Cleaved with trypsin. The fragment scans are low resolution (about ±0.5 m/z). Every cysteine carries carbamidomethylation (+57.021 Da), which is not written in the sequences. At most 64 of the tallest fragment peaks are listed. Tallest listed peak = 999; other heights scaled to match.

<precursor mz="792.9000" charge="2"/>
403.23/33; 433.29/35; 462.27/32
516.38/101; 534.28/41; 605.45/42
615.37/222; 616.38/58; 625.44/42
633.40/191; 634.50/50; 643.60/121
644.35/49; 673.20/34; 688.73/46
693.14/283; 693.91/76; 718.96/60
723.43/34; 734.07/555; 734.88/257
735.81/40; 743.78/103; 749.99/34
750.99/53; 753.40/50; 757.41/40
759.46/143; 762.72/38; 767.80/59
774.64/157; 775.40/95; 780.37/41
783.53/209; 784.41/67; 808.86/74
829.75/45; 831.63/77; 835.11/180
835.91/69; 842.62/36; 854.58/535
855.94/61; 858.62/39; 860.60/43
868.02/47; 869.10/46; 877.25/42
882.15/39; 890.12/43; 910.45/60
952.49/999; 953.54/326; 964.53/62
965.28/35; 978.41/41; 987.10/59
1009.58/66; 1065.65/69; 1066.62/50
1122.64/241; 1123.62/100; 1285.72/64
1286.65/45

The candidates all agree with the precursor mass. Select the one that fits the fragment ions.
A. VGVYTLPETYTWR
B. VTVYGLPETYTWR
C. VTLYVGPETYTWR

VTVYGLPETYTWR, candidate B.

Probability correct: 0.99
Peak identities: y3 462.27, y4 625.44, y7 952.49, y8 1065.65, y9 1122.64, y10 1285.72, y10^2 643.60, y11^2 693.14, y12^2 743.78, b6 633.40, b10 1123.62, b6-H2O 615.37, a6 605.45, b6-H2O 13C 616.38, b6 13C 634.50, y7 13C 953.54, y8 13C 1066.62, y10 13C 1286.65